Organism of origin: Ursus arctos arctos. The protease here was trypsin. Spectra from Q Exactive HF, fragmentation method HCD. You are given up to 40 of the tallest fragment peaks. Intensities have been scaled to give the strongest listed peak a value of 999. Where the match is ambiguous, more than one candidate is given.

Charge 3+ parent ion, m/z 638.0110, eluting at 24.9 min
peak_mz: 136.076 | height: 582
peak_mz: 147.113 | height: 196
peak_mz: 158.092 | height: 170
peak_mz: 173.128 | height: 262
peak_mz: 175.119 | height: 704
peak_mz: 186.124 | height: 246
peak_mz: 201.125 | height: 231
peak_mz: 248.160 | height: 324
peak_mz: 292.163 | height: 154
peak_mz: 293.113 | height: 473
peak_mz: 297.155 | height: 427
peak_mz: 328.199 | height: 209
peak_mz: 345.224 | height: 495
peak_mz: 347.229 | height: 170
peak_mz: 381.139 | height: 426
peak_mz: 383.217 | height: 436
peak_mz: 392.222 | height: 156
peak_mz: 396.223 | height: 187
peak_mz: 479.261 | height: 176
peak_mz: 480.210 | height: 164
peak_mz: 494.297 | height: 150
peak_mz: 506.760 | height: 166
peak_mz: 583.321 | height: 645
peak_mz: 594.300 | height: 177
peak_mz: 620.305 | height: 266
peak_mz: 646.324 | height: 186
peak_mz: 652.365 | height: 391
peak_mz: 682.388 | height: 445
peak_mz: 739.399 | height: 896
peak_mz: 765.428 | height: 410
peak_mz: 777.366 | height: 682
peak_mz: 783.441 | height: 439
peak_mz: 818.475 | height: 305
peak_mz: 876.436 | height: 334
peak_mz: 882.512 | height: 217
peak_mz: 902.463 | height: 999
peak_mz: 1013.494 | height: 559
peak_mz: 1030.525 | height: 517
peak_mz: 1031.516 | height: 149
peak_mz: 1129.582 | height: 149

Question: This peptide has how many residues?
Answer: 18 amino acid residues.

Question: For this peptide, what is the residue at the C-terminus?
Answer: Lysine (K)

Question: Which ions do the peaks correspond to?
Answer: 136.076: Imm-Y, 147.113: y1, 173.128: internal-VT-CO, 186.124: internal-GK, 201.125: internal-VT, 248.160: y2, 292.163: b6++, 297.155: internal-PAQ, 347.229: y3, 383.217: b8-H2O++, 392.222: b8++, 396.223: internal-PAQV, 494.297: y4, 506.760: y9-H2O++, 583.321: b6, 652.365: y6, 682.388: b7, 739.399: y7, 765.428: b8-H2O, 783.441: b8, 882.512: b9, 902.463: y8, 1013.494: y9-NH3, 1030.525: y9, 1129.582: y10

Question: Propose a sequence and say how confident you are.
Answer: TGKPAQVTVQYSGTFVTK, secure